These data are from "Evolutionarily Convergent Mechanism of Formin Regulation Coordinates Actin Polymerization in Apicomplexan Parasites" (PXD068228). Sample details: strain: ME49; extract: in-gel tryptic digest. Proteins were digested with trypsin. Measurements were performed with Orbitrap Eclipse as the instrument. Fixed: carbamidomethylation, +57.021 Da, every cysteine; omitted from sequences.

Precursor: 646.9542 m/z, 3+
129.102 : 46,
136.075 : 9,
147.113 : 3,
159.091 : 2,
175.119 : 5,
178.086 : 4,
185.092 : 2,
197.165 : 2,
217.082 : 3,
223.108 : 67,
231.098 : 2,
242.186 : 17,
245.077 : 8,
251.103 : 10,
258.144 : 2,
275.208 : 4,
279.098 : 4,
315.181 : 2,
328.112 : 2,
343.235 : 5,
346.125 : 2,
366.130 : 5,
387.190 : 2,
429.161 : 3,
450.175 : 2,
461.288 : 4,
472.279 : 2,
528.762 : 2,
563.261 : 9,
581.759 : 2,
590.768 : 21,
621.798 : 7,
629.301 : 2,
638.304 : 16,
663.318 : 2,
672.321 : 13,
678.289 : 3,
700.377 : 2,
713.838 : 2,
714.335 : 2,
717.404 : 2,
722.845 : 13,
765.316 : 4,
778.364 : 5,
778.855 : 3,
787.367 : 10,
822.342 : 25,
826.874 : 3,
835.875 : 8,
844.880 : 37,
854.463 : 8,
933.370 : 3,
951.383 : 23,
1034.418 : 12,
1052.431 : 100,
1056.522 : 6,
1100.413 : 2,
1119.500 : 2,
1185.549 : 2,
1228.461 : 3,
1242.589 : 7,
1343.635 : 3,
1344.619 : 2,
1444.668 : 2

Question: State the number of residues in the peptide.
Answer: The peptide has 16 residues.

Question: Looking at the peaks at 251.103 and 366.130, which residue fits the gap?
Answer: They sit 115.027 apart, and that matches aspartate (D) (residue mass 115.027).

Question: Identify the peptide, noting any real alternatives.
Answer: SYDETTGESDHQQWKK (prob. 99%)

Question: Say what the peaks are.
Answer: 129.102 y1-H2O | 136.075 imm. Y | 147.113 y1 | 159.091 imm. W | 217.082 internal ES | 223.108 a2 | 231.098 internal ET | 245.077 internal DE | 251.103 b2 | 275.208 y2 | 279.098 internal YD | 315.181 internal WK | 328.112 internal DET-H2O | 346.125 internal DET | 366.130 b3 | 461.288 y3 | 528.762 y8²⁺ | 621.798 y10²⁺ | 663.318 y11-H2O²⁺ | 672.321 y11²⁺ | 700.377 y5-NH3 | 713.838 y12-H2O²⁺ | 714.335 y12-NH3²⁺ | 717.404 y5 | 722.845 y12²⁺ | 778.364 y13-H2O²⁺ | 778.855 y13-NH3²⁺ | 787.367 y13²⁺ | 835.875 y14-H2O²⁺ | 844.880 y14²⁺ | 854.463 y6 | 1056.522 y8 | 1242.589 y10 | 1343.635 y11

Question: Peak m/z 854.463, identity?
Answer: Ion: y6. m/z: 854.463. Corresponds to the last 6 residues (HQQWKK), charge 1+.

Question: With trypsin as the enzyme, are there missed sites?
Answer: n = 1; after K15.